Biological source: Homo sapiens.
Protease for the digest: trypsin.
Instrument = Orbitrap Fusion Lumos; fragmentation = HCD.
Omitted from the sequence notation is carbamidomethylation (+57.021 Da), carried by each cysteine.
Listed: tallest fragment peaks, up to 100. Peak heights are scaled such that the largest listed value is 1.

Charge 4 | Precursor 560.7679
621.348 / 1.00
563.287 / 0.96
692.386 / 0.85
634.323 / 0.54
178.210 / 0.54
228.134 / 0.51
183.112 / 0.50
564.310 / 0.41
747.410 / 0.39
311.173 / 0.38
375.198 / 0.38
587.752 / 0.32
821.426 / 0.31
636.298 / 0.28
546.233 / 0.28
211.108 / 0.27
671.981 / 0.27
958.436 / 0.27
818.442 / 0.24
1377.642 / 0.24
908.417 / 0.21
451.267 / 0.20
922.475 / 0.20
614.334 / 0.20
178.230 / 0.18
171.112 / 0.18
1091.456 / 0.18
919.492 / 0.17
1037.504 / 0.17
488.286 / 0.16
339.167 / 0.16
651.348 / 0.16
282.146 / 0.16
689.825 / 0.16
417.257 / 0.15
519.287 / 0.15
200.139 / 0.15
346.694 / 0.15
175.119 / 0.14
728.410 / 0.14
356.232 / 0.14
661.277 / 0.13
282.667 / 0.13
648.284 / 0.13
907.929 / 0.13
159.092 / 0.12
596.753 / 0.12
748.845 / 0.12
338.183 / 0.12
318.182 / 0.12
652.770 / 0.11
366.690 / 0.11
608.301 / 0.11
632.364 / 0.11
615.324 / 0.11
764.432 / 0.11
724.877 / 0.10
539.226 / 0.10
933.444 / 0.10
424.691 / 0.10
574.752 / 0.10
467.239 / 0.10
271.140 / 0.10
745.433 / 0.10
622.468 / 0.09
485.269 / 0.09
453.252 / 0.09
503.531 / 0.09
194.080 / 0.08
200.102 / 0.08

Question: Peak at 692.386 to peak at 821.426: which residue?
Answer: gap=129.040; residue=glutamate (E); residue mass=129.043

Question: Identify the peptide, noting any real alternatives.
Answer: LNPTWNHPDQDTEAGFK(gg)R
How sure: very high
Other candidates: n/a

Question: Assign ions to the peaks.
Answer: 159.092: imm(W), 175.119: y1, 200.139: a2, 211.108: b2-NH3, 228.134: b2, 282.667: y3++, 311.173: y4++, 338.183: y5-NH3++, 346.694: y5++, 417.257: y2, 621.348: y4, 692.386: y5, 748.845: y12-H2O++, 821.426: y6, 922.475: y7, 958.436: y15++, 1037.504: y8, 1377.642: y11

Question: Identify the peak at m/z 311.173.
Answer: Identity of m/z 311.173: y4++ - the last 4 residues (GFKR), charge 2+.

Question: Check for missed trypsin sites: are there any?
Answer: None.

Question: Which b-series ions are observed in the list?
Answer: b2.

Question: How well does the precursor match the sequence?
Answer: Theoretical m/z 560.7674; mass error +0.8 ppm.